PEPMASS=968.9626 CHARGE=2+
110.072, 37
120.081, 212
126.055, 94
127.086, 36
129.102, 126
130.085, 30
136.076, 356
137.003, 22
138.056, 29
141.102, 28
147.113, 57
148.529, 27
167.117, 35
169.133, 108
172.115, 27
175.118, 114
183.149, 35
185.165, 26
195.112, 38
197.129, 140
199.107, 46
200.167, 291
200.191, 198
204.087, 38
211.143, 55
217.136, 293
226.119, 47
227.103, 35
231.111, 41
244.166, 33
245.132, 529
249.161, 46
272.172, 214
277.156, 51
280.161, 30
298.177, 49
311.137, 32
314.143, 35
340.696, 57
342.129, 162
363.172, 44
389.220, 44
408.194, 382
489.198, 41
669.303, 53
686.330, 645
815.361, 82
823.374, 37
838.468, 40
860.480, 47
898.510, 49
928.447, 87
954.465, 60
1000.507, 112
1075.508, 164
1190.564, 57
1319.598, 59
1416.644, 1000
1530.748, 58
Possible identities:
- MLYLPEDFLEPGMEPR 99%
Modified residues: none
Monoisotopic mass: 1935.9111 Da
Precursor error: -0.2 ppm
Protein: Obscurin isoform X1 (408830, A0A7M7LMT7)
Organism: Apis mellifera
Neutral mass: 1935.911 Da
Stretches of unproven order: M1-L2, P11-E14
Marked peaks: 175.118 -> y1, 272.172 -> y2, 686.330 -> y6, 815.361 -> y7, 928.447 -> y8, 1075.508 -> y9, 1190.564 -> y10, 1319.598 -> y11, 1416.644 -> y12, 245.132 -> b2, 408.194 -> b3, 669.303 -> y6-NH3, 217.136 -> a2, 183.149 -> LP-CO internal, 199.107 -> PE-CO internal, 211.143 -> LP internal, 227.103 -> PE internal, 249.161 -> LY-CO internal, 277.156 -> LY internal, 342.129 -> PED internal, 489.198 -> PEDF internal, 120.081 -> imm. F, 136.076 -> imm. Y

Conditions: Sample species: Apis mellifera. Enzyme: trypsin. Analysis was carried out on Q Exactive.